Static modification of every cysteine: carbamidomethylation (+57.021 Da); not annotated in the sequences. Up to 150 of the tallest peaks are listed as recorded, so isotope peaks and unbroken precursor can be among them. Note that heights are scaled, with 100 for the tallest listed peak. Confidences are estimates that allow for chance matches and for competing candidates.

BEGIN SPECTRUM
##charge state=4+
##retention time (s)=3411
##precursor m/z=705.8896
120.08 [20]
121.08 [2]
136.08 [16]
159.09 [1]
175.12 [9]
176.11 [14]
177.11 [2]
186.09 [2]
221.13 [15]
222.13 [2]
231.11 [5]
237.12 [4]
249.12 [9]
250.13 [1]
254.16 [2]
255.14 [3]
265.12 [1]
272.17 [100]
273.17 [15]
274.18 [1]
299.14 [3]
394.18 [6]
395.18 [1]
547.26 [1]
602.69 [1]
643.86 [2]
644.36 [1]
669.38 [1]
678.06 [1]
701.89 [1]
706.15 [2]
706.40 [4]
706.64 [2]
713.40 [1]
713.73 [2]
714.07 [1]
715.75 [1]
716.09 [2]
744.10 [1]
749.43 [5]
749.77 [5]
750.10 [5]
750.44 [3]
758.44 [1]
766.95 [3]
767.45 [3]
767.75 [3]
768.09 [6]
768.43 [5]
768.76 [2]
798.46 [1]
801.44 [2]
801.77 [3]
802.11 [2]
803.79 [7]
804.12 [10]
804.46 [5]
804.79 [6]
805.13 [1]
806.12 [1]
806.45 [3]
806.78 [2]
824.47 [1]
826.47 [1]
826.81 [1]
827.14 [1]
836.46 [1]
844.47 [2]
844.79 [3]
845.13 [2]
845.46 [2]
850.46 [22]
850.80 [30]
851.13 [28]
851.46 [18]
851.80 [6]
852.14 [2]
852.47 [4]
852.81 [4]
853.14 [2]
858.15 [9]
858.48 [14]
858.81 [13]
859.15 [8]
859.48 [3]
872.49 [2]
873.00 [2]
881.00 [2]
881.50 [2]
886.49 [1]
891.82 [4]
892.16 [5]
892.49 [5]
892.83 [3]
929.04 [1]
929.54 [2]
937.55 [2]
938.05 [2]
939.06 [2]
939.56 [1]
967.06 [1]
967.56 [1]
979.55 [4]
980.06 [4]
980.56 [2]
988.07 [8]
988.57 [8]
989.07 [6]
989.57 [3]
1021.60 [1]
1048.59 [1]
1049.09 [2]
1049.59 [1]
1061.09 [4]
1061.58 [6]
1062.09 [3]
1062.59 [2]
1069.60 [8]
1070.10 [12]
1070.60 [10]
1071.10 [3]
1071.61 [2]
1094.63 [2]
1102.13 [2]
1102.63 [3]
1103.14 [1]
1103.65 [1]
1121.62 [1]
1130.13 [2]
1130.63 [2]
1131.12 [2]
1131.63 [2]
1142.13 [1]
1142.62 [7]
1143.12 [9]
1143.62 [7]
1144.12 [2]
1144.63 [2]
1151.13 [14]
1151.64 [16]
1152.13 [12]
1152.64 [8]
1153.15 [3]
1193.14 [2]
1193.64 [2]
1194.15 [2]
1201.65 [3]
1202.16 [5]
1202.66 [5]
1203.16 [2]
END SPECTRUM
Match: FTYYTILDIFRFALRFIRPDPR (very likely)
Formula: C137H202N34O31 | Explained intensity: 55% | Source protein: FAS-associated factor 2 (FAF2, Q96CS3) | Taxon: Homo sapiens
Assigned peaks: 175.12: y1; 272.17: y2; 678.06: y16+++; 715.75: y17+++; 749.43: y18+++; 803.79: y19+++; 858.15: y20+++; 643.86: y20++++; 891.82: y21+++; 249.12: b2; 850.46: b20+++; 254.16: y2-H2O; 255.14: y2-NH3; 231.11: b2-H2O; 394.18: b3-H2O; 221.13: a2; 237.12: internal TY-CO; 265.12: internal TY; 120.08: Imm-F; 136.08: Imm-Y; 121.08: Imm-F 13C; 222.13: a2 13C; 250.13: b2 13C; 273.17: y2 13C; 274.18: y2 13C2; 395.18: b3-H2O 13C; 716.09: y17+++ 13C; 749.77: y18+++ 13C; 750.10: y18+++ 13C2; 750.44: y18+++ 13C3; 804.12: y19+++ 13C; 804.46: y19+++ 13C2; 804.79: y19+++ 13C3; 850.80: b20+++ 13C; 851.13: b20+++ 13C2; 851.46: b20+++ 13C3; 858.48: y20+++ 13C; 858.81: y20+++ 13C2; 859.15: y20+++ 13C3; 892.16: y21+++ 13C; 892.49: y21+++ 13C2; 892.83: y21+++ 13C3

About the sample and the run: Organism: Homo sapiens. Protein digestion was performed with trypsin. For these spectra the fragmentation method was HCD.